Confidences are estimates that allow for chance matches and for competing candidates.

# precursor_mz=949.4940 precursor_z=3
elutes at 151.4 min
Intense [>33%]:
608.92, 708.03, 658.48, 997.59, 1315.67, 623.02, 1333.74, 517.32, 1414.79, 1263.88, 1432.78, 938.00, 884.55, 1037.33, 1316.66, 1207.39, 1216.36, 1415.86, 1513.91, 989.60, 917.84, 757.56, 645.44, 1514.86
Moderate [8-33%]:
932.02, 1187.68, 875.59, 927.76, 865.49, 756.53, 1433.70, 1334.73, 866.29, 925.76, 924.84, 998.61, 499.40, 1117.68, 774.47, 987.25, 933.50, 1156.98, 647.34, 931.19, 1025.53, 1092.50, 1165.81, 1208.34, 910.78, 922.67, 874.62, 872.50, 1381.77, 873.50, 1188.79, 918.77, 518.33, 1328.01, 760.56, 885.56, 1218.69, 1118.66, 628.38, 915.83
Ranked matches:
- [TMT6plex]-AQGAAQGAIW[Trp->Kynurenin]GAVVDTQNTEQTLQR (fairly confident)
Modified residues: a TMT 6/10/11-plex tag on the N-terminus and oxidation to kynurenine on W10; Calculated mass: 2845.4521 Da; Precursor error: +2.8 ppm; Cleavages seen: 16 of 24; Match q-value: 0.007; Organism: Mus musculus
Ions assigned: 708.03 -> b13++; 658.48 -> b12++; 997.59 -> b9+; 1315.67 -> b12+; 1333.74 -> y11+; 517.32 -> y4+; 1414.79 -> b13+; 1263.88 -> b23-H2O++; 1432.78 -> y12+; 884.55 -> b8+; 1037.33 -> b19++; 1316.66 -> b12+ isotope; 1207.39 -> b22-H2O++; 1216.36 -> b22++; 1415.86 -> b13+ isotope; 1513.91 -> b14+; 989.60 -> y8+; 757.56 -> b14++; 645.44 -> y5+; 1514.86 -> b14+ isotope; 1187.68 -> b10+; 875.59 -> y7+; 865.49 -> b16++; 756.53 -> b6+; 1433.70 -> y12+ isotope; 1334.73 -> y11+ isotope; 925.76 -> y16++; 998.61 -> b9+ isotope; 499.40 -> y4-H2O+ or b9++; 1117.68 -> y9+; 774.47 -> y6+; 1165.81 -> b21++; 1188.79 -> b10+ isotope; 518.33 -> y4+ isotope; 885.56 -> b8+ isotope; 1218.69 -> y10+; 1118.66 -> y9+ isotope; 628.38 -> b5+

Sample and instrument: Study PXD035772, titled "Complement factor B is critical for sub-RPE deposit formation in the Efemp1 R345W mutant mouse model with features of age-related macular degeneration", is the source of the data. The sample derives from Mus musculus. The digestion used trypsin. Spectra were acquired by CID fragmentation; the instrument was Orbitrap Fusion Lumos. Low-resolution MS/MS; allow 0.5 m/z on fragment masses.